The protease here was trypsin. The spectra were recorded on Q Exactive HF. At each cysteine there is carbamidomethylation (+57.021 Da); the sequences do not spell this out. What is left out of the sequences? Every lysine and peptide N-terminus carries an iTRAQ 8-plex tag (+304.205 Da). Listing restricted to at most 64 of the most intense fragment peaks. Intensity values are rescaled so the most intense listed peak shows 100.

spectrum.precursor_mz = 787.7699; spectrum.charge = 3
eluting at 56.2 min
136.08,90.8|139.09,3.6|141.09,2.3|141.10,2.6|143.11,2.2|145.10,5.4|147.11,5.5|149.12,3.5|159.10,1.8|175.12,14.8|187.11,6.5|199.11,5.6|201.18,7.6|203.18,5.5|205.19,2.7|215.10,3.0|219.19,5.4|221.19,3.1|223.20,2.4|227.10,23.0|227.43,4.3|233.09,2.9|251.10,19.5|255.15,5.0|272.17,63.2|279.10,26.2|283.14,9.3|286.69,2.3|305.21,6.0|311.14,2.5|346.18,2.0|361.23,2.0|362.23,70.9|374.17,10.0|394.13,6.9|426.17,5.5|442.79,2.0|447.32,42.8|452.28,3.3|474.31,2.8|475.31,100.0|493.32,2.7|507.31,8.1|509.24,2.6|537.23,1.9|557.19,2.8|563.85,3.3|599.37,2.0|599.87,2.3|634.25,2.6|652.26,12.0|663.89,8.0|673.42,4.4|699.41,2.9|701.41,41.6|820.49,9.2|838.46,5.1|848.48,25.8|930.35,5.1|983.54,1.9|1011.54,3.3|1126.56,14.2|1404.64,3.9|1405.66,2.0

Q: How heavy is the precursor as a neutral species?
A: It is 2360.288 Da, since (m/z − 1.00728) × 3 gives that value.

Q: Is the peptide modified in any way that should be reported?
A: Nope.

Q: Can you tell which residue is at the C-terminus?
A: Arginine, R.

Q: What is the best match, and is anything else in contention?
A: FKEIAEAYDVLSDPR
ID confidence: 0.99
Next best: none close

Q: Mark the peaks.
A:
- Imm-Y, 136.08
- y1, 175.12
- y2-NH3, 255.15
- y2, 272.17
- tag ion, 305.21
- b2 2+, 442.79
- b1, 452.28
- b3 2+, 507.31
- b4 2+, 563.85
- b5 2+, 599.37
- b5 2+ iso1, 599.87
- b6 2+, 663.89
- b7 2+, 699.41
- b9 2+, 838.46

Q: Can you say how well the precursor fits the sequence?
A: Theoretical m/z 787.7685; mass error +1.7 ppm.

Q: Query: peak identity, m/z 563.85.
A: m/z 563.85 is labelled b4 2+, which refers to the first 4 residues (FKEI), charge 2+.

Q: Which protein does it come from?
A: DnaJ heat shock protein family (Hsp40) member B1 (DNAJB1, A0A8C2RGM3), residues 50 to 64.